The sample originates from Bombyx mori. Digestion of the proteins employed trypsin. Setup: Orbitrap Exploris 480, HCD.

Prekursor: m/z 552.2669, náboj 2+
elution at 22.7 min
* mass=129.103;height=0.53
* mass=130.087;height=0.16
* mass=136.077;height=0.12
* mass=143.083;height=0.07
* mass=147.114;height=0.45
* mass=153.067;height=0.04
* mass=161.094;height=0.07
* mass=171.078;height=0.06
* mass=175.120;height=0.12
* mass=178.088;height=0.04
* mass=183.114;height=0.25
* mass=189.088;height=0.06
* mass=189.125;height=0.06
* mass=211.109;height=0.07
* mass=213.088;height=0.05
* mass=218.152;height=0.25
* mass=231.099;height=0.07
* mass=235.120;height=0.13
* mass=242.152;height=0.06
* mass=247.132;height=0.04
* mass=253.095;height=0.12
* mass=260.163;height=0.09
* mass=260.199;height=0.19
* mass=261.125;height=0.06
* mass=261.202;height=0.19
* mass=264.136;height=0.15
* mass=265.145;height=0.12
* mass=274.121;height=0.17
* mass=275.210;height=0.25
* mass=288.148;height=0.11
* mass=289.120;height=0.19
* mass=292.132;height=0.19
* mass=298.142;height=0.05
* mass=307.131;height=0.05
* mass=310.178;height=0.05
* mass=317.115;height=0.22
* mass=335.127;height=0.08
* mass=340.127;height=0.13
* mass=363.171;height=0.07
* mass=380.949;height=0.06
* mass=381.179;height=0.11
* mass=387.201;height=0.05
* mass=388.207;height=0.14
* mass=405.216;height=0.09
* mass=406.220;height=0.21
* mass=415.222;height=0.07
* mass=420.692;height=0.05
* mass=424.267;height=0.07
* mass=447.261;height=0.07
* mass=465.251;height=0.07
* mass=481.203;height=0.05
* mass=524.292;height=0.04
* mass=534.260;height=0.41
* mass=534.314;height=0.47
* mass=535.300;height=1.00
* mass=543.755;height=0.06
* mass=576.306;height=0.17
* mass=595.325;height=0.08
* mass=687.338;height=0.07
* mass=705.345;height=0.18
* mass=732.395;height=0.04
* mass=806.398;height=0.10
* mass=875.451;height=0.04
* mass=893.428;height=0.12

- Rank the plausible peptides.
  [Gln->pyro-Glu]-QVSTEEGDKK (99%)

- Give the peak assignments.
  129.103: y1-18; 130.087: y1-17; 147.114: y1; 183.114: a2; 211.109: b2; 275.210: y2; 298.142: b3; 381.179: b4-18; 447.261: y4; 543.755: parent-17^2; 576.306: y5; 687.338: y6-18; 705.345: y6; 806.398: y7; 893.428: y8